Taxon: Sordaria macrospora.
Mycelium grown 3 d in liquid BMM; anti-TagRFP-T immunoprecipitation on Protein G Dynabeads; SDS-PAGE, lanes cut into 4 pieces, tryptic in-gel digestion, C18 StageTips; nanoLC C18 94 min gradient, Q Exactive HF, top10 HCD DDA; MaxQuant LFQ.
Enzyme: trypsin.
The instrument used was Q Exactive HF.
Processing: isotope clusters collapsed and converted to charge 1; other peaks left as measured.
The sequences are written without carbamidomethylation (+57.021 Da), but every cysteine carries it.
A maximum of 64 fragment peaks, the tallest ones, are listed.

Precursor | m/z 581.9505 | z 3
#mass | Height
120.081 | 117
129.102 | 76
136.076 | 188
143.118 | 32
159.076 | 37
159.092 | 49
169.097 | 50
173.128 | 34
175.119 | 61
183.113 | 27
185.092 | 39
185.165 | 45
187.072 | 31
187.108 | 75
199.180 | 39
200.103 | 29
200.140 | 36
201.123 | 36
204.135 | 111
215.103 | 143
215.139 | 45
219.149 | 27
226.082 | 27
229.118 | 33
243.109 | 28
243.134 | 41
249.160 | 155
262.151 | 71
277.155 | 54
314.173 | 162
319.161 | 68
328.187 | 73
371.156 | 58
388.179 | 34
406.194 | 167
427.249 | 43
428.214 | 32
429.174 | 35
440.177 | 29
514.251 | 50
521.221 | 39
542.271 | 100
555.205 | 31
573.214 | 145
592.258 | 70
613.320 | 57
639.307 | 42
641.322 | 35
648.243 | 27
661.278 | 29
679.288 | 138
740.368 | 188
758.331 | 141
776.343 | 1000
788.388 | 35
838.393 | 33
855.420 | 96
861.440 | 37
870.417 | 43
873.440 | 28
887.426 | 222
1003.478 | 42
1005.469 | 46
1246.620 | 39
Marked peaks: 204.135: y2+ +GK; 319.161: y3+ +N(+0.98); 406.194: y4+ +S; 521.221: y5+ +D; 592.258: y6+ +A; 679.288: y7+ +S; 776.343: y8+ +P; 1003.478: y10+ +NL; 215.103: b2+ +VD; 314.173: b3+ +V; 613.320: b6+ +LDA; 855.420: b8+ +QN; 129.102: y1-H2O+; 388.179: y4-H2O+; 661.278: y7-H2O+; 758.331: y8-H2O+; 838.393: b8-NH3+; 187.108: a2+; 159.076: internal SA; 185.092: internal PS; 187.072: internal DA; 200.103: internal AQ; 201.123: internal LD-CO; 229.118: internal LD; 243.109: internal QN; 328.187: internal DVL; 371.156: internal PSAD; 428.214: internal LDAQ; 429.174: internal DAQN; 573.214: internal PSADSN(+0.98)
Candidates:
1. VDVLDAQNLPSADSN(+0.98)GK [0.99]
PTMs: deamidation on N15; Theoretical neutral mass: 1742.8323 Da; Mass error: -1.5 ppm; Backbone bonds with an ion: 12 of 16; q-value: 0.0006; Observed mass: 1742.830 Da; Order not fixed by the main ion series: V1-D2, L4-A6, G16-K17